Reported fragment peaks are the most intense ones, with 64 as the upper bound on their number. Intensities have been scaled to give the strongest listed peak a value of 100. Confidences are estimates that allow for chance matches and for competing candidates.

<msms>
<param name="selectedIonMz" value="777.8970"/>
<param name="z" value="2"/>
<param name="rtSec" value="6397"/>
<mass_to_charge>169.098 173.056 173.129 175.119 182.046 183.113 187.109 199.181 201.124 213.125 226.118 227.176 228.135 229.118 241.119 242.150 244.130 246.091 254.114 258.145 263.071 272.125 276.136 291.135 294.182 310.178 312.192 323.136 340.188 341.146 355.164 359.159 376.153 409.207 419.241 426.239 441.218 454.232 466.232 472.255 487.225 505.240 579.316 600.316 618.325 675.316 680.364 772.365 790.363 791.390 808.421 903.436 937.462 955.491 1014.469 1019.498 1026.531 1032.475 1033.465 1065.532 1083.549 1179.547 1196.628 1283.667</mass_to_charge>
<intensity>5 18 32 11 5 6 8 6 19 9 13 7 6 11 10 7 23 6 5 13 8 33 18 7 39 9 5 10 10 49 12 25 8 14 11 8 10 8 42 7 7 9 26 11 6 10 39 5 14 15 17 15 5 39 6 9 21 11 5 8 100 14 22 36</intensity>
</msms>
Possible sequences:
  DGVSLGAFQTIGDFK (confidence 0.99)
Modified residues: none | Monoisotopic mass: 1553.7726 Da | Mass error: +4.4 ppm | Explained intensity: 68% | Backbone bonds with an ion: 12 of 14 | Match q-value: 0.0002 | Protein match: Uncharacterized protein (101744752, A0A8R1WGY3) | Location: 22-36 | Taxon: Bombyx mori
Peak annotations:
| m/z | ion |
|---|---|
| 169.098 | internal VS-18 |
| 173.056 | b2 |
| 173.129 | internal SL-28 |
| 183.113 | internal SL-18 |
| 187.109 | internal VS |
| 201.124 | internal SL |
| 242.150 | internal LGA |
| 244.130 | a3 |
| 254.114 | b3-18 |
| 258.145 | internal SLG |
| 272.125 | b3 |
| 276.136 | internal FQ |
| 294.182 | y2 |
| 341.146 | b4-18 |
| 359.159 | b4 |
| 409.207 | y3 |
| 454.232 | b5-18 |
| 466.232 | y4 |
| 579.316 | y5 |
| 680.364 | y6 |
| 791.390 | y7-17 |
| 808.421 | y7 |
| 955.491 | y8 |
| 1026.531 | y9 |
| 1065.532 | y10-18 |
| 1083.549 | y10 |
| 1196.628 | y11 |
| 1283.667 | y12 |
Probable co-eluting peptide: LDM(ox)FELDSFMYK (2+), giving b2 229.118, y2 310.178, b3 376.153, y3 441.218, y5 675.316, y7 903.436, y8 1032.475, y9 1179.547

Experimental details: Origin (species): Bombyx mori. Sample conditions: material: whole animal; time: pupa, day 3 post-pupation; stage: pupa. Digestion: trypsin. Recorded with HCD fragmentation (instrument: Orbitrap Exploris 480).